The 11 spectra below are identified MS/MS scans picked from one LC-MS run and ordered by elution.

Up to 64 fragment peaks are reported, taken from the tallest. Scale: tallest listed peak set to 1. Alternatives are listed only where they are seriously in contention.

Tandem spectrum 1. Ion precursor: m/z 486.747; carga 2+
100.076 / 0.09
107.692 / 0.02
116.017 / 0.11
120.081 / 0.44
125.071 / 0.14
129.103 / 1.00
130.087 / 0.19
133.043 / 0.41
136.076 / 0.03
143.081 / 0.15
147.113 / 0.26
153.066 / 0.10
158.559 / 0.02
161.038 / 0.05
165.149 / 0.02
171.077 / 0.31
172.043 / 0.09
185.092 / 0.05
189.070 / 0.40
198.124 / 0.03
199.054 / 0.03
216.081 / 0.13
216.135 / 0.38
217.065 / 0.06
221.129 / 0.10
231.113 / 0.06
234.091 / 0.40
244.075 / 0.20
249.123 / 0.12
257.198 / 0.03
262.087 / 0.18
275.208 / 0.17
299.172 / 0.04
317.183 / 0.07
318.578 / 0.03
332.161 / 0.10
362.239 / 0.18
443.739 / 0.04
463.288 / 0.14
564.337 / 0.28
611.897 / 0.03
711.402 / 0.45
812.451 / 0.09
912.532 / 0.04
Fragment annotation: 147.113 (y1 +K), 275.208 (y2 +K), 362.239 (y3 +S), 463.288 (y4 +T), 564.337 (y5 +T), 711.402 (y6 +F), 812.451 (y7 +T), 262.087 (b2 +C[Carbamidomethyl]T), 129.103 (y1-H2O), 130.087 (y1-NH3), 257.198 (y2-H2O), 244.075 (b2-H2O), 133.043 (a1), 234.091 (a2), 198.124 (int SK-H2O), 216.135 (int SK), 221.129 (int TF-CO), 231.113 (int TF-H2O), 249.123 (int TF), 299.172 (int TSK-H2O), 317.183 (int TSK), 120.081 (immonium F)
Top candidate: C[Carbamidomethyl]TFTTSKK, probability 99%
Formula: C41H69N11O14S; Theoretical neutral mass: 971.4746 Da; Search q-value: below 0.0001

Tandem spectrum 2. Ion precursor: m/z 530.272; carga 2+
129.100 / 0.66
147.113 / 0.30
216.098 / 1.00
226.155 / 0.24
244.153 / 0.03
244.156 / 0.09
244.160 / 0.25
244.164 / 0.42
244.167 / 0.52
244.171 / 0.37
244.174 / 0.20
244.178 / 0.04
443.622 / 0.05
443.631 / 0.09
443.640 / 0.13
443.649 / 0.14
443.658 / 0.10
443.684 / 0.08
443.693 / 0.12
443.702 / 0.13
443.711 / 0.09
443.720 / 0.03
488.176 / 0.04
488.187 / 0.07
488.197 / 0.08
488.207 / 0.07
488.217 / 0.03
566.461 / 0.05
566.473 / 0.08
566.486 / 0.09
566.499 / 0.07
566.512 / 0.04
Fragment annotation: 147.113 (y1 +K), 244.167 (y2 +P), 216.098 (b2 +TN), 226.155 (y2-H2O), 488.197 (int DEKD)
Top candidate: TNIDEKDPK, probability 90%
Formula: C44H74N12O18; Theoretical neutral mass: 1058.5244 Da; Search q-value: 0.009

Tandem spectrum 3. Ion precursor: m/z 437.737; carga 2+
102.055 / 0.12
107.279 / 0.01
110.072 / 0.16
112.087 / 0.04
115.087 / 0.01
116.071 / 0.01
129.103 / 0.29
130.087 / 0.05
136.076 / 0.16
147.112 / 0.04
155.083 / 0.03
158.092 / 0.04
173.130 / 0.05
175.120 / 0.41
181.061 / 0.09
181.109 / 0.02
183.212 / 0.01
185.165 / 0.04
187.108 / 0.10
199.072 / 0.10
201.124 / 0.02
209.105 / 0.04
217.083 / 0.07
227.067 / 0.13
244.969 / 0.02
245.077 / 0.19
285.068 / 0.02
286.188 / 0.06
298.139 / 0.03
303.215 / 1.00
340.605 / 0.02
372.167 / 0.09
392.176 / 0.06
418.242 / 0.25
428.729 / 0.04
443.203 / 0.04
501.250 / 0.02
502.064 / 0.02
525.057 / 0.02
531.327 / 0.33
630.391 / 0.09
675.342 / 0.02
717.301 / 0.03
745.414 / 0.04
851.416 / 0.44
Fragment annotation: 175.120 (y1 +R), 303.215 (y2 +K), 418.242 (y3 +D), 531.327 (y4 +L), 630.391 (y5 +V), 745.414 (y6 +D), 245.077 (b2 +ED), 158.092 (y1-NH3), 286.188 (y2-NH3), 227.067 (b2-H2O), 102.055 (a1), 217.083 (a2), 428.729 (prec-H2O 2+), 112.087 (immonium R-NH3)
Top candidate: EDVLDKR, probability 99%
Formula: C36H63N11O14; Theoretical neutral mass: 873.4556 Da; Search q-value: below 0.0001

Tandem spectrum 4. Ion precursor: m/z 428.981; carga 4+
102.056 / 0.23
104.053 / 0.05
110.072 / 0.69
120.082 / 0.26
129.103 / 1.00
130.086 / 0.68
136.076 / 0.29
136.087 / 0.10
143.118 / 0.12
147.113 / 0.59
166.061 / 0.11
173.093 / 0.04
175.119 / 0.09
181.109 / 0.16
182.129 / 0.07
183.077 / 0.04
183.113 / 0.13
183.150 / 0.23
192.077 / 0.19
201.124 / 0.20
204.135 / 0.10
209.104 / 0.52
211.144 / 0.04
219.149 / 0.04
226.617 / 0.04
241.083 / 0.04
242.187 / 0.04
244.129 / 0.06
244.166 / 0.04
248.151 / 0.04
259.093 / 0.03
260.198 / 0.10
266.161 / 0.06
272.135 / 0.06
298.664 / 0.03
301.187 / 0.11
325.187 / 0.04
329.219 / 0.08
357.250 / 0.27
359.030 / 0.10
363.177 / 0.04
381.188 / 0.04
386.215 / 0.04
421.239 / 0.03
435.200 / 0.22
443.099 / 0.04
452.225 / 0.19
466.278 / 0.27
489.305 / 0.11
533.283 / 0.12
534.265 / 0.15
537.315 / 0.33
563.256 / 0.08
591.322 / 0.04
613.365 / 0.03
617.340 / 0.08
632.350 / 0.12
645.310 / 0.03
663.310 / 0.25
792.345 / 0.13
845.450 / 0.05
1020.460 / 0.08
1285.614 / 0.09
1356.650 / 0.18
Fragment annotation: 147.113 (y1 +K), 260.198 (y2 +I), 357.250 (y3 +P), 209.104 (b2 +AH), 452.225 (b4 +KD), 226.617 (b4 2+), 1356.650 (b11), 129.103 (y1-H2O), 130.086 (y1-NH3), 242.187 (y2-H2O), 435.200 (b4-NH3), 534.265 (b9-H2O 2+), 181.109 (a2), 183.150 (int PI-CO), 211.144 (int PI), 241.083 (int EE-H2O), 244.129 (int KD), 259.093 (int EE), 266.161 (int HK), 272.135 (int RD), 381.188 (int HKD), 102.056 (immonium E), 110.072 (immonium H), 136.076 (immonium Y)
Top candidate: AHKDIEEVYRDPIK, probability 90%
Formula: C76H121N21O24; Theoretical neutral mass: 1711.8893 Da; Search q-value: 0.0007

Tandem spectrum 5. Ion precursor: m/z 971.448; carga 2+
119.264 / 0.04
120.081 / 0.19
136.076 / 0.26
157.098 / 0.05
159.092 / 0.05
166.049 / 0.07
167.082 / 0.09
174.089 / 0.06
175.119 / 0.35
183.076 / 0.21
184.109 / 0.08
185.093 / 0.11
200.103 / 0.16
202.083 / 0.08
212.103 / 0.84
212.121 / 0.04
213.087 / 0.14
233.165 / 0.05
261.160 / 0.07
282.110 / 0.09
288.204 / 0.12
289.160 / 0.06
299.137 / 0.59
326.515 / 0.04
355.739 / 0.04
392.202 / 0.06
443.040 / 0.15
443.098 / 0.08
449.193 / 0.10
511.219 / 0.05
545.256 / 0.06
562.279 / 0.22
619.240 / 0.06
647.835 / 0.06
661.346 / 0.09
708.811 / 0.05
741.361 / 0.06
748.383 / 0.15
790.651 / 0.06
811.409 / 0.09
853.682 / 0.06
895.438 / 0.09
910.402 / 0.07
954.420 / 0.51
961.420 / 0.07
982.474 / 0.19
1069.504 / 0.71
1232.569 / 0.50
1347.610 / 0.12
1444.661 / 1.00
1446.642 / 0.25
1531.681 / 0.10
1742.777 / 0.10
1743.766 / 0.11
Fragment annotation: 175.119 (y1 +R), 289.160 (y2 +N), 449.193 (y3 +C[Carbamidomethyl]), 562.279 (y4 +L), 661.346 (y5 +V), 748.383 (y6 +S), 895.438 (y7 +F), 982.474 (y8 +S), 1069.504 (y9 +S), 1232.569 (y10 +Y), 1347.610 (y11 +D), 1444.661 (y12 +P), 1531.681 (y13 +S), 1742.777 (y15 +PN), 200.103 (b2 +AQ), 545.256 (y4-NH3), 183.076 (b2-NH3), 157.098 (int SP-CO), 167.082 (int SP-H2O), 174.089 (int NS-CO), 184.109 (int PN-CO), 185.093 (int SP), 202.083 (int NS), 212.103 (int PN), 213.087 (int PD), 299.137 (int PNS), 511.219 (int PNSPD), 120.081 (immonium F), 136.076 (immonium Y), 1743.766 (y15 isotope)
Top candidate: AQPNSPDYSSFSVLC[Carbamidomethyl]NR, probability 99%
Formula: C82H124N24O29S; Theoretical neutral mass: 1940.8687 Da; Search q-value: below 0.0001

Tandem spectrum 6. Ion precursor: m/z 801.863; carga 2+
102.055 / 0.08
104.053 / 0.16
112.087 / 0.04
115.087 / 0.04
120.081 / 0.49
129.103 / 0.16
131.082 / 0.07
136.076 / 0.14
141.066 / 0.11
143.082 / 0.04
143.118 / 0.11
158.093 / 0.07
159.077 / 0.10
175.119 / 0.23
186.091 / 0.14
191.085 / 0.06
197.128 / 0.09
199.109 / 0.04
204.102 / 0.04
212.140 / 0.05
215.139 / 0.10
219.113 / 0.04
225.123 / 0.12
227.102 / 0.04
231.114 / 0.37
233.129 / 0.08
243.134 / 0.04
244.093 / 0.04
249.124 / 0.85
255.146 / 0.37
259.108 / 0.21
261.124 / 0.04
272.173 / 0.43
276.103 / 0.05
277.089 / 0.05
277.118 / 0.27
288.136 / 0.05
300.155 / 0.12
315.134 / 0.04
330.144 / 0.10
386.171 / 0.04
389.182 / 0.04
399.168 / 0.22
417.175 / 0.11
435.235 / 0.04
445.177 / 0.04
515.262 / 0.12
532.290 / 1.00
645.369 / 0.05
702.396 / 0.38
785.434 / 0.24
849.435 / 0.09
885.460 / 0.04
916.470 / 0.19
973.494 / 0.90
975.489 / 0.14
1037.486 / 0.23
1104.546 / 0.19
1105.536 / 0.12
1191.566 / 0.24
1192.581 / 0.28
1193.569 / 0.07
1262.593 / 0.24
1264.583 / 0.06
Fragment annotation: 175.119 (y1 +R), 272.173 (y2 +P), 435.235 (y3 +Y), 532.290 (y4 +P), 645.369 (y5 +L), 702.396 (y6 +G), 849.435 (y7 +M[Oxidation]), 1037.486 (y9 +GM), 277.118 (b2 +EF), 158.093 (y1-NH3), 255.146 (y2-NH3), 515.262 (y4-NH3), 785.434 (y7-CH4SO), 916.470 (y8-CH4SO), 973.494 (y9-CH4SO), 1191.566 (y11-CH4SO), 259.108 (b2-H2O), 330.144 (b3-H2O), 417.175 (b4-H2O), 102.055 (a1), 249.124 (a2), 131.082 (int AS-CO), 141.066 (int AS-H2O), 159.077 (int AS), 219.113 (int FA), 233.129 (int PY-CO), 261.124 (int PY), 276.103 (int SMG), 104.053 (immonium M), 112.087 (immonium R-NH3), 120.081 (immonium F), 136.076 (immonium Y)
Top candidate: EFASMGMM[Oxidation]GLPYPR, probability 95%; else EFASMGM[Oxidation]MGLPYPR, probability 5%
Formula: C70H107N17O20S3; Theoretical neutral mass: 1601.7040 Da; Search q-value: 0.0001

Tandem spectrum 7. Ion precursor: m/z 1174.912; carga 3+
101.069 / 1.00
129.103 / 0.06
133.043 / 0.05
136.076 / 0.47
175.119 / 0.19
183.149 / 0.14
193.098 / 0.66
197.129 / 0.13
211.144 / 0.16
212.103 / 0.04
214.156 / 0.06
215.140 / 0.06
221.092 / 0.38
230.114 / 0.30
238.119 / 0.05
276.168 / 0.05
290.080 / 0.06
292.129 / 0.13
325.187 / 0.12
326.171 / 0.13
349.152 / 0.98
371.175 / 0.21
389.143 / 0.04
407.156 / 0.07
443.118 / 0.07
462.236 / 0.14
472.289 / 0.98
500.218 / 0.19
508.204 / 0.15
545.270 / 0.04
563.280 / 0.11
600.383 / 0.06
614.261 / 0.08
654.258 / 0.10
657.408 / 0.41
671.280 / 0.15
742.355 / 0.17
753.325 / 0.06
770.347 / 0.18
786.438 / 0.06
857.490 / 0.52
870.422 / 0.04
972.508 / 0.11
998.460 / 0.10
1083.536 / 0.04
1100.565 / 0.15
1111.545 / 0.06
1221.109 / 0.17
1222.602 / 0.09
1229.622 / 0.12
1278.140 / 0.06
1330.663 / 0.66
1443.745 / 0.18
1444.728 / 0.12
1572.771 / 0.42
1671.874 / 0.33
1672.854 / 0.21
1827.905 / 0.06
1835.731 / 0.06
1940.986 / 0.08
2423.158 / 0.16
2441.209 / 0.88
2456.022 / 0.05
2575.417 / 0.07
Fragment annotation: 175.119 (y1 +R), 276.168 (y2 +T), 472.289 (y4 +PV), 600.383 (y5 +K), 657.408 (y6 +G), 786.438 (y7 +E), 857.490 (y8 +A), 972.508 (y9 +D), 1100.565 (y10 +Q), 1229.622 (y11 +E), 1330.663 (y12 +T), 1443.745 (y13 +I), 1572.771 (y14 +E), 1671.874 (y15 +V), 2441.209 (y22), 1221.109 (y22 2+), 221.092 (b2 +GY), 349.152 (b3 +Q), 462.236 (b4 +I), 563.280 (b5 +T), 2423.158 (b21), 1083.536 (y10-NH3), 545.270 (b5-H2O), 193.098 (a2), 183.149 (int IP-CO), 197.129 (int PV), 211.144 (int IP), 212.103 (int TQ-H2O), 215.140 (int IT), 230.114 (int TQ), 290.080 (int C[Carbamidomethyl]E), 292.129 (int YQ), 326.171 (int DIP), 371.175 (int PLC[Carbamidomethyl]), 407.156 (int QYD), 500.218 (int PLC[Carbamidomethyl]E), 508.204 (int TQYD), 614.261 (int PLC[Carbamidomethyl]EN), 671.280 (int PLC[Carbamidomethyl]ENG), 133.043 (immonium C(cam)), 136.076 (immonium Y)
Top candidate: GYQITQYDIPLC[Carbamidomethyl]ENGVVEITEQDAEGKPVTR, probability 99%
Formula: C152H240N40O54S; Theoretical neutral mass: 3521.6984 Da; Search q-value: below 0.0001

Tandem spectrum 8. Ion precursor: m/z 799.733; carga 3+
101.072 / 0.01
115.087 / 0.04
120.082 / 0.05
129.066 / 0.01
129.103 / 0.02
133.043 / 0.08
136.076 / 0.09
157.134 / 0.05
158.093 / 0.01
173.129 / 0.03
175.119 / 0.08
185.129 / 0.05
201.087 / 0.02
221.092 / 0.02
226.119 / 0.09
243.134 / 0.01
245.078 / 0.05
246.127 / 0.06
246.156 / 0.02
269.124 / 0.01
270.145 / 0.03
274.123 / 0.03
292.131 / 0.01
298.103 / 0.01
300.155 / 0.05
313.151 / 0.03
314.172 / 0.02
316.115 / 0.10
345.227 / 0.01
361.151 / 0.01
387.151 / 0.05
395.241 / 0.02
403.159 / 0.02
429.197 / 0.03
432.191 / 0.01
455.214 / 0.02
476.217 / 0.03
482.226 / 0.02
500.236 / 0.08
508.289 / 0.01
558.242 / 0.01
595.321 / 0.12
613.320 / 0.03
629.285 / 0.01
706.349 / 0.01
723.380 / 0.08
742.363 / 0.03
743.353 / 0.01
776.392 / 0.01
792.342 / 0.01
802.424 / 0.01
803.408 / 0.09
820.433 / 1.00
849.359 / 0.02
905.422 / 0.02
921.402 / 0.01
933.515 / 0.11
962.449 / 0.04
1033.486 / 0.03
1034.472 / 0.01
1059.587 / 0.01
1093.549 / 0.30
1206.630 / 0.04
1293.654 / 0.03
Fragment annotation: 175.119 (y1 +R), 246.156 (y2 +A), 345.227 (y3 +V), 508.289 (y4 +Y), 595.321 (y5 +S), 723.380 (y6 +Q), 820.433 (y7 +P), 933.515 (y8 +I), 1093.549 (y9 +C[Carbamidomethyl]), 1206.630 (y10 +I), 1293.654 (y11 +S), 185.129 (b2 +LA), 300.155 (b3 +D), 429.197 (b4 +E), 500.236 (b5 +A), 613.320 (b6 +I), 742.363 (b7 +E), 905.422 (b8 +Y), 962.449 (b9 +G), 1033.486 (b10 +A), 158.093 (y1-NH3), 706.349 (y6-NH3), 802.424 (y7-H2O), 803.408 (y7-NH3), 482.226 (b5-H2O), 157.134 (a2), 129.066 (int GA), 201.087 (int EA), 221.092 (int YG), 226.119 (int PQ), 243.134 (int IE), 245.078 (int DE), 246.127 (int IC[Carbamidomethyl]-CO), 274.123 (int IC[Carbamidomethyl]), 292.131 (int YGA), 298.103 (int ADE-H2O), 313.151 (int PQS), 314.172 (int EAI), 316.115 (int ADE), 387.151 (int ADEA), 432.191 (int ASIC[Carbamidomethyl]), 476.217 (int PQSY), 101.072 (immonium Q), 133.043 (immonium C(cam)), 136.076 (immonium Y)
Top candidate: LADEAIEYGAASIC[Carbamidomethyl]IPQSYVAR, probability 99%
Formula: C105H165N27O35S; Theoretical neutral mass: 2396.1682 Da; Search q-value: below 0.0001

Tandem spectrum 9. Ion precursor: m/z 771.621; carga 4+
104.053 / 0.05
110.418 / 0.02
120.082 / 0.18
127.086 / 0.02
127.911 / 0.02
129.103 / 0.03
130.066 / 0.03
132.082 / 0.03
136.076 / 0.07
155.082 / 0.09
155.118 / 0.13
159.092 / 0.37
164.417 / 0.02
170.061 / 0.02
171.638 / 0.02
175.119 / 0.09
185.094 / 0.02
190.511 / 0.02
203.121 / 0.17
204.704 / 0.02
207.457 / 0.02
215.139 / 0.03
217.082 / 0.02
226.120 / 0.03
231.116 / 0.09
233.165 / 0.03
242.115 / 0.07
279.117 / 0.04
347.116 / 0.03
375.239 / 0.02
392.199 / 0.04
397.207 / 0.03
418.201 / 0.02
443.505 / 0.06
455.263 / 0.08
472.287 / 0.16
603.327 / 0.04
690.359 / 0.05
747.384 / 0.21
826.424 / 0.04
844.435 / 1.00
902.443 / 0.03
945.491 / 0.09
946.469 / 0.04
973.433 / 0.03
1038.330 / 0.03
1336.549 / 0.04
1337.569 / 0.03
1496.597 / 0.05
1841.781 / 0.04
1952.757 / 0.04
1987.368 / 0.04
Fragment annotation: 175.119 (y1 +R), 375.239 (y3 +SL), 472.287 (y4 +P), 603.327 (y5 +M), 690.359 (y6 +S), 747.384 (y7 +G), 844.435 (y8 +P), 945.491 (y9 +T), 231.116 (b2 +VM), 455.263 (y4-NH3), 826.424 (y8-H2O), 203.121 (a2), 127.086 (int PG-CO), 155.082 (int PG), 185.094 (int PS), 215.139 (int IT), 217.082 (int TD), 242.115 (int PGS), 347.116 (int WC[Carbamidomethyl]), 397.207 (int PAID), 104.053 (immonium M), 120.082 (immonium F), 136.076 (immonium Y), 159.092 (immonium W)
Top candidate: VMWC[Carbamidomethyl]FYEHPAIDFTDIITPGSMPSLR, probability 90%
Formula: C141H207N33O39S3; Theoretical neutral mass: 3082.4391 Da; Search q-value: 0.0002

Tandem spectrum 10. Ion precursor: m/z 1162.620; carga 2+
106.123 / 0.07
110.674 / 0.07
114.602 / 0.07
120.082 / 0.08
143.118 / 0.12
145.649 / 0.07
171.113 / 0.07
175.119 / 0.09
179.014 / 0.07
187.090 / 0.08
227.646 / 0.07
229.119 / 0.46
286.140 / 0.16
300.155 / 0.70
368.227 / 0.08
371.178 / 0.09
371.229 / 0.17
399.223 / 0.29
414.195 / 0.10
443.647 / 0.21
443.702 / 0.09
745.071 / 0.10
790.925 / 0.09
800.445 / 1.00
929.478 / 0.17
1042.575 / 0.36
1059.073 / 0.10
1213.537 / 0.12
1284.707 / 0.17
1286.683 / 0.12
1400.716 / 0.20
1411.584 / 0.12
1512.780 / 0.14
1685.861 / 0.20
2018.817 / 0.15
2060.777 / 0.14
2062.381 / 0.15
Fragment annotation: 175.119 (y1 +R), 800.445 (y7), 929.478 (y8 +E), 1042.575 (y9 +I), 1284.707 (y11 +EI), 229.119 (b2 +LD), 300.155 (b3 +A), 399.223 (b4 +V), 371.229 (a4), 143.118 (int AV-CO), 171.113 (int AV), 286.140 (int DAV), 414.195 (int LQGD)
Top candidate: LDAVLQGDLDEIIEPLC[Carbamidomethyl]IAAR, probability 90%
Formula: C101H170N26O34S; Theoretical neutral mass: 2323.2093 Da; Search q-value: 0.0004

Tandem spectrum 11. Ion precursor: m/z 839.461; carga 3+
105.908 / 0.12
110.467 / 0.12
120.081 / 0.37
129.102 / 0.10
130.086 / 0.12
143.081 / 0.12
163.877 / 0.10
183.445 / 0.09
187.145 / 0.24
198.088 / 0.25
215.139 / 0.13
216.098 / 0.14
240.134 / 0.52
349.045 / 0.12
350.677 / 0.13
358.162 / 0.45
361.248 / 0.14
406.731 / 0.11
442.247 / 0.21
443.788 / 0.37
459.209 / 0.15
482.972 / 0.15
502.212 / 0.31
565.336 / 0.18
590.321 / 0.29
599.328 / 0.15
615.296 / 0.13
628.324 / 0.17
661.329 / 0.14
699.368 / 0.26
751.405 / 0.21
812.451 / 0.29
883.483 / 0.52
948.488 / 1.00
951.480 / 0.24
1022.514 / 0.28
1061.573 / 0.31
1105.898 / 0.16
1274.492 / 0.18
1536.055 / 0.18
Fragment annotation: 361.248 (y3 +TIK), 565.336 (y5 +GF), 751.405 (y7 +GE), 951.480 (y9 +AE), 1022.514 (y10 +A), 628.324 (b6), 699.368 (b7 +A), 812.451 (b8 +I), 406.731 (b8 2+), 883.483 (b9 +A), 442.247 (b9 2+), 599.328 (b12 2+ +VNT), 129.102 (y1-H2O), 130.086 (y1-NH3), 590.321 (b12-H2O 2+), 120.081 (immonium F)
Top candidate: KGDDIVAIAVNTLLAAAEGEGFTIK, probability 90%
Formula: C112H186N28O37; Theoretical neutral mass: 2515.3534 Da; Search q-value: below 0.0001

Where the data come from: Recorded for this sample: material: cell pellet. Enzyme: trypsin. The instrument was Q Exactive.